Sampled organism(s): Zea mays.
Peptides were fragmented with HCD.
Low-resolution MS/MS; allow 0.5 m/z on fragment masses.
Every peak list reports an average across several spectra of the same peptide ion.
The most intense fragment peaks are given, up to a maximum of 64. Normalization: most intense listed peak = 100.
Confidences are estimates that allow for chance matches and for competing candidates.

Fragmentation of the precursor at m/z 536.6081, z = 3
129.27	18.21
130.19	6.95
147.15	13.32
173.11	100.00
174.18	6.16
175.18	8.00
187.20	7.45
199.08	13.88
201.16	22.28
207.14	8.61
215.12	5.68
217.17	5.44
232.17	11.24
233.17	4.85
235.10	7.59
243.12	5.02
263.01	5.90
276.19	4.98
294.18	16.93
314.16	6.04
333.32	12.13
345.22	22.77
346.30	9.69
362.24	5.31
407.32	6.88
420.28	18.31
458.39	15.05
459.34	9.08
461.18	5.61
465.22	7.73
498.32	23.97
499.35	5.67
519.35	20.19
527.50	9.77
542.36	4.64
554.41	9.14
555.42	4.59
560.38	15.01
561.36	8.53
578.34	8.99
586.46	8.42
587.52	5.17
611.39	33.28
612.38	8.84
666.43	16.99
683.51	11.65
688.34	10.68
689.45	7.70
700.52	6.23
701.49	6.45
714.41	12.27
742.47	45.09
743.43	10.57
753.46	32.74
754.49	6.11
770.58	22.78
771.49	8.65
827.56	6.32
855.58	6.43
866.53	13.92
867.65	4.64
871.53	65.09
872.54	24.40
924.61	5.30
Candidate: RPEDLMLSFVSGEK - secure
PTMs: none; Formula: C70H114N18O23S; Theoretical neutral mass: 1606.8025 Da; Cleavages seen: 10 of 13; Protein: Eukaryotic translation initiation factor 3 subunit A (TIF3A1, Q9XHR2); Residues: 124-137; Protein's organism: Zea mays
Peak labels: 129.27 = a1 or y1-H2O | 147.15 = y1 | 276.19 = y2 | 333.32 = y3 | 420.28 = y4 | 498.32 = b4 | 519.35 = y5 | 611.39 = b5 | 612.38 = b5 isotope | 666.43 = y6 | 714.41 = a6 | 742.47 = b6 | 743.43 = b6 isotope | 753.46 = y7 | 754.49 = y7 isotope | 855.58 = b7 | 866.53 = y8 | 867.65 = y8 isotope | 924.61 = b8-H2O